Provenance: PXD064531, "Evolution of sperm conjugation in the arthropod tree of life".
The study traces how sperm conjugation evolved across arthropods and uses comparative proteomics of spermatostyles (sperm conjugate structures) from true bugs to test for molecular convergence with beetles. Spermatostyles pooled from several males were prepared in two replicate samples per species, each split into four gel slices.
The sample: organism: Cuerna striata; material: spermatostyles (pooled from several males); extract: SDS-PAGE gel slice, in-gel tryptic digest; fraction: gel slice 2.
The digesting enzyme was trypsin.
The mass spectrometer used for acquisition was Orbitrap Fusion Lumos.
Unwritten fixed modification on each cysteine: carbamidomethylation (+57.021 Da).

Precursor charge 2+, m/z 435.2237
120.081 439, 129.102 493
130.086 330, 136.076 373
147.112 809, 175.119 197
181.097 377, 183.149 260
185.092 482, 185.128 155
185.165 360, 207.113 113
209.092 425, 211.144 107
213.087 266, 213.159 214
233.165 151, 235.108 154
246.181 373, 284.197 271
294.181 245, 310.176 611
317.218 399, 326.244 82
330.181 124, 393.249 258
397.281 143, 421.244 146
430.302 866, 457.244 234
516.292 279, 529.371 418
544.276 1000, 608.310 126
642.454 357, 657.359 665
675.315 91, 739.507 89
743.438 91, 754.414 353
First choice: DPISFYK
Match confidence: confident, 99%
Modifications: none
Calculated monoisotopic mass: 868.4331 Da
Error: -0.3 ppm
Intensity explained: 53%
Bonds covered: 6 of 6
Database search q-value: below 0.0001
Observed mass: 868.433 Da
Order not fixed by the main ion series: none
Marked peaks:
120.081 439 imm(F), 129.102 493 y1-H2O+
130.086 330 y1-NH3+, 136.076 373 imm(Y)
147.112 809 y1+, 175.119 197 none
181.097 377 none, 183.149 260 internal PI-CO
185.092 482 a2+, 185.128 155 none
185.165 360 none, 207.113 113 internal SF-CO
209.092 425 none, 211.144 107 internal PI
213.087 266 b2+, 213.159 214 none
233.165 151 none, 235.108 154 internal SF
246.181 373 none, 284.197 271 none
294.181 245 none, 310.176 611 y2+
317.218 399 none, 326.244 82 none
330.181 124 none, 393.249 258 none
397.281 143 none, 421.244 146 none
430.302 866 none, 457.244 234 y3+
516.292 279 none, 529.371 418 none
544.276 1000 y4+, 608.310 126 internal PISFY
642.454 357 none, 657.359 665 y5+
675.315 91 none, 739.507 89 none
743.438 91 none, 754.414 353 y6+